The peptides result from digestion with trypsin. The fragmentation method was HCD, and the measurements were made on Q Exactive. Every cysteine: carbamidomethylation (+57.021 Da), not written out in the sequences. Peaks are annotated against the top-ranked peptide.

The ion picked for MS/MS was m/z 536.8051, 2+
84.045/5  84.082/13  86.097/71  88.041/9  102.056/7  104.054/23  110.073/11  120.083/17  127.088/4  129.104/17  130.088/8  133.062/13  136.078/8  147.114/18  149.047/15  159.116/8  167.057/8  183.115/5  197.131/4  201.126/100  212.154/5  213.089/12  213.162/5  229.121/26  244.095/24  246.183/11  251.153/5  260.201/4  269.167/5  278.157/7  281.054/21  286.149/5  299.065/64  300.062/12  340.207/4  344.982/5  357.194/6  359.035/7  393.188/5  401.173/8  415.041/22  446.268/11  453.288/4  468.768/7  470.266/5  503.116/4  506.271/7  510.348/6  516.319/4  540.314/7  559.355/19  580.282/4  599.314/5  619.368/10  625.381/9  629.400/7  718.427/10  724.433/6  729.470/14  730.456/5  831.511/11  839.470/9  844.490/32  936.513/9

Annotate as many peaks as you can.
147.114 y1 +K; 246.183 y2 +V; 446.268 y4 +AE; 559.355 y5 +I; 729.470 y7 +GI; 844.490 y8 +D; 229.121 b2 +DL; 401.173 b4 +DG; 129.104 y1-H2O; 130.088 y1-NH3; 88.041 a1; 201.126 a2; 84.045 imm. E-H2O; 84.082 imm. K-NH3; 86.097 imm. L/I; 102.056 imm. E

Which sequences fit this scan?
DLDGIIAEVK
Assignment confidence: very high, 99%

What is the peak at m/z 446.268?
m/z 446.268 is assigned as y4, that is, the last 4 residues (AEVK), charge 1+.

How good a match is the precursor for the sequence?
Taking 536.7979 as the calculated m/z, the error equals +13.5 ppm.

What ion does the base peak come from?
The ion a2 accounts for m/z 201.126: the first 2 residues (DL), charge 1+, minus CO.

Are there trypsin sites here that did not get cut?
No.